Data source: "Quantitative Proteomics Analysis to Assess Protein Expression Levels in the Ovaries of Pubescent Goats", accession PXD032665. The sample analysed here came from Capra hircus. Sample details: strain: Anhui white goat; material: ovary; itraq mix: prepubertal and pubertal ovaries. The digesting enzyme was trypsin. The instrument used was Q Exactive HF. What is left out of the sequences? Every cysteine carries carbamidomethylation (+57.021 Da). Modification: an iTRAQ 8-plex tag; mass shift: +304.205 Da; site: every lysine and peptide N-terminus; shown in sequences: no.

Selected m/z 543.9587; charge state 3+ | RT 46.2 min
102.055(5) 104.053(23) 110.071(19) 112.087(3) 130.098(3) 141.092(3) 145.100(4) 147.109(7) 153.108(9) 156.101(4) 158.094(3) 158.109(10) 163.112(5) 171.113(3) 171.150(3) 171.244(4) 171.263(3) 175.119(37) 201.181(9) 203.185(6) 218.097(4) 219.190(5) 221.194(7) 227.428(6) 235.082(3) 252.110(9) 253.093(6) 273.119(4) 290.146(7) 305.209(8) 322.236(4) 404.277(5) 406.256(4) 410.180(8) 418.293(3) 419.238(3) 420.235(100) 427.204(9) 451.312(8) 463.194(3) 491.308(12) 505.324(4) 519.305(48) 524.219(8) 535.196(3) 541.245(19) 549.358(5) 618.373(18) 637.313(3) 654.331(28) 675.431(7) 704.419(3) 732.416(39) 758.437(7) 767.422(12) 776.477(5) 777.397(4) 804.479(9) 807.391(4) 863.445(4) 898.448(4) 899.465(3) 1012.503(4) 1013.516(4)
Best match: DVVNMLLNHDR
Estimated confidence: firm
PTMs: only the fixed ones | Chemical formula: C62[13C]7H116N21[15N]O21S | Theoretical neutral mass: 1628.8611 Da | Share of listed intensity explained: 70% | Bonds covered: 10 of 10 | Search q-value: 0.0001 | Precursor neutral mass: 1628.854 Da
Peak annotations:
420.235 → b1
519.305 → b2
732.416 → b4
175.119 → y1
654.331 → y5
104.053 → immonium M
110.071 → immonium H
541.245 → y4
618.373 → b3
491.308 → a2
767.422 → y6
427.204 → y3
252.110 → internal-NH
524.219 → y4-NH3
305.209 → tag ion
410.180 → y3-NH3
290.146 → y2
253.093 → internal-HD
273.119 → y2-NH3
1012.503 → y8
898.448 → y7
863.445 → b5
637.313 → y5-NH3
112.087 → immonium R-NH3
158.094 → y1-NH3
704.419 → a4